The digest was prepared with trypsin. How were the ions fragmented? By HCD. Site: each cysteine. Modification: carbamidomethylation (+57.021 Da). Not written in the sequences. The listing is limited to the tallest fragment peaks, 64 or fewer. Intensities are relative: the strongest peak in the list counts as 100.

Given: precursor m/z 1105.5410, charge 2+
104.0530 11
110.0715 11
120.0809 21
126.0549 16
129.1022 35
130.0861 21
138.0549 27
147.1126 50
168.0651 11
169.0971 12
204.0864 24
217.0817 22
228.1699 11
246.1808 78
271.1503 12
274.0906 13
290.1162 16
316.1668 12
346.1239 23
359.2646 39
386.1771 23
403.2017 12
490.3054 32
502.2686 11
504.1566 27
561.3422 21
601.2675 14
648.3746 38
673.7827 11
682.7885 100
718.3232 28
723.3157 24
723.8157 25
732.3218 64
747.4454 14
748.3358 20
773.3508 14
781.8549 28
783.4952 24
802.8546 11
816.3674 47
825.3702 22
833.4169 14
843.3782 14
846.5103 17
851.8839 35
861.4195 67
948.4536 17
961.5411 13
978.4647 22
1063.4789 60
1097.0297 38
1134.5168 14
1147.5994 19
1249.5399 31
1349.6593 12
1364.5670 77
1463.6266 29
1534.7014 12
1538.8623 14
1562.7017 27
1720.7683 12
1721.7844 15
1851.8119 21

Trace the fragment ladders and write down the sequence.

Taking the precursor at m/z 1105.5410 with its charge of 2+, we get a neutral mass of 2209.067 Da.

y-ion series, C-terminus onward, starting at 19.018 (water plus a proton):
y1 147.1126: +128.0948 = K
y2 246.1808: +99.0682 = V
y3 359.2646: +113.0838 = L/I
y4 490.3054: +131.0408 = M
y5 561.3422: +71.0368 = A
y6 648.3746: +87.0324 = S
y7 747.4454: +99.0708 = V
y8 846.5103: +99.0649 = V
y9 961.5411: +115.0308 = D
y11 1147.5994: +186.0583 = a gap, perhaps A + D, or E + G
y13 1349.6593: +202.0599 = a gap, perhaps A + M, or D + S
Last y ion to MH+: 860.42 = an unassigned stretch

b ladder (N-terminus first), start = proton (1.007):
b2 271.1503: +270.1430 = a gap, perhaps N + R
b3 386.1771: +115.0268 = D
b? 601.2675: +215.0904 = a gap, perhaps N + T, or Q + S
b? 748.3358: +147.0683 = F
b? 861.4195: +113.0837 = L/I
b? 948.4536: +87.0341 = S
b? 1063.4789: +115.0253 = D
b? 1134.5168: +71.0379 = A
b? 1249.5399: +115.0231 = D
b? 1364.5670: +115.0271 = D
b? 1463.6266: +99.0596 = V
b? 1562.7017: +99.0751 = V
b? 1720.7683: +158.0666 = a gap, perhaps A + S, or G + T
b? 1851.8119: +131.0436 = M
Remainder from the last b ion to MH+ minus water: 340.25 = an unassigned stretch

Sequence with mass gaps: <270.1430>D<215.0904>FLSDADDVVSAMLVK. L = Leu or Ile.

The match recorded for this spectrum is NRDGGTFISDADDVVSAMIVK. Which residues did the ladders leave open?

Gap 270.1430 -> NR (270.144)
Gap 215.0904 -> GGT (215.091)
Total: 2209.068 Da calculated, 2209.067 Da from the precursor.

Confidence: 0.99
Annotation: imm. M (104.05), imm. F (120.08), y(1)-H2O (129.10), y(1)-NH3 (130.09), y(1) (147.11), y(2)-H2O (228.17), y(2) (246.18), b(2) (271.15), internal SAM (290.12), internal AMI (316.17), y(3) (359.26), b(3) (386.18), internal SAMI (403.20), y(4) (490.31), y(5) (561.34), b(6) (601.27), y(6) (648.37), b(13)-H2O²⁺ (673.78), b(13)²⁺ (682.79), b(14)-H2O²⁺ (723.32), b(14)-NH3²⁺ (723.82), b(14)²⁺ (732.32), y(7) (747.45), b(7) (748.34), b(15)²⁺ (781.85), b(16)-H2O²⁺ (816.37), b(16)²⁺ (825.37), y(8) (846.51), b(17)-H2O²⁺ (851.88), b(8) (861.42), b(9) (948.45), y(9) (961.54), b(10) (1063.48), prec-NH3²⁺ (1097.03), b(11) (1134.52), y(11) (1147.60), b(12) (1249.54), y(13) (1349.66), b(13) (1364.57), b(14) (1463.63), a(15) (1534.70), b(15) (1562.70), b(17) (1720.77), b(17) isotope (1721.78), b(18) (1851.81)